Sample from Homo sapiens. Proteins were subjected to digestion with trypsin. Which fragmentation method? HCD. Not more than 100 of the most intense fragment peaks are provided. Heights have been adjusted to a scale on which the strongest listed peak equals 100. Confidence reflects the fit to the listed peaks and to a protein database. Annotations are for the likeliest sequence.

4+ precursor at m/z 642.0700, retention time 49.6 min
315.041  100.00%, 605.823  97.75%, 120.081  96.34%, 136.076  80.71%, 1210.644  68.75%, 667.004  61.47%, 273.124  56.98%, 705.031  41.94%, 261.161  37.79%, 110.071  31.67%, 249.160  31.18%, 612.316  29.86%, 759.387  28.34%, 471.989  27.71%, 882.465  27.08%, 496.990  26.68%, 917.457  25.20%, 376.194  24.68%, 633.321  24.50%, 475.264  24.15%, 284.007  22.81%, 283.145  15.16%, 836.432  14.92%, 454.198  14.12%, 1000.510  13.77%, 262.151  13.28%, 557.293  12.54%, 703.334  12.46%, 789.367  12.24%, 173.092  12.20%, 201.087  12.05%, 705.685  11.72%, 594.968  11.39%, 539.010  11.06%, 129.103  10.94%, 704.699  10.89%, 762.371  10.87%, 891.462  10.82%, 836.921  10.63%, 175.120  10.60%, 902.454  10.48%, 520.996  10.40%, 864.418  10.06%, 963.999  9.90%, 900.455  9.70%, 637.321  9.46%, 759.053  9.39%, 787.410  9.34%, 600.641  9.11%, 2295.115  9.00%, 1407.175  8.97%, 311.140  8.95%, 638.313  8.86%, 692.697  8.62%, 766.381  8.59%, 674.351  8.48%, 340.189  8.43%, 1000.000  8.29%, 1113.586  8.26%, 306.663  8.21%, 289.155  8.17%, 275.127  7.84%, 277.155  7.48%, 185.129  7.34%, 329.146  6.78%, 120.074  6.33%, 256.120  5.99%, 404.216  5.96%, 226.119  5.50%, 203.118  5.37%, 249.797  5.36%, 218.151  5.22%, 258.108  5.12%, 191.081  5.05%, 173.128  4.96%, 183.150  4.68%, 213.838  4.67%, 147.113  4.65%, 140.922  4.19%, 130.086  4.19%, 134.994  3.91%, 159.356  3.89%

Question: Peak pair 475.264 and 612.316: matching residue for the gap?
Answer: It works out to 137.052, which fits histidine (H) (residue mass 137.059).

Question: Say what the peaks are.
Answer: 110.07: Imm-H, 120.08: Imm-F, 136.08: Imm-Y, 173.09: AE-CO internal, 175.12: y(1), 185.13: IA internal, 201.09: AE internal, 249.16: YI-CO internal, 258.11: EQ internal, 273.12: b(2)-H2O, 275.13: HH internal, 277.16: YI internal, 283.15: FY-CO internal, 306.66: y(5)++, 311.14: FY internal, 329.15: AEQ internal, 376.19: y(3), 404.22: y(11)+++, 454.20: b(3), 475.26: y(4), 557.29: y(10)++, 605.82: y(11)++, 612.32: y(5), 638.31: b(5), 667.00: y(18)+++, 674.35: y(12)++, 704.70: y(19)+++, 759.05: y(20)+++, 759.39: y(6), 766.38: b(13)-H2O++, 891.46: y(16)-NH3++, 917.46: y(8), 1000.00: y(18)++, 1000.51: y(18)++ M+1, 1113.59: y(10), 1210.64: y(11)

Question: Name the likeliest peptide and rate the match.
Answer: (ac)-TFYIAEQVSHHPPVSAFHVSNR (0.98)

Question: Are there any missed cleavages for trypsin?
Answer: It has none.

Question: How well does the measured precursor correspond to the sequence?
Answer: Expected m/z 642.0713; deviation -2.0 ppm.

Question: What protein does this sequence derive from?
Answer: Oxysterol-binding protein-related protein 5 (OSBPL5, Q9H0X9), residues 469 to 490.

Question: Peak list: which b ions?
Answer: b3 and b5.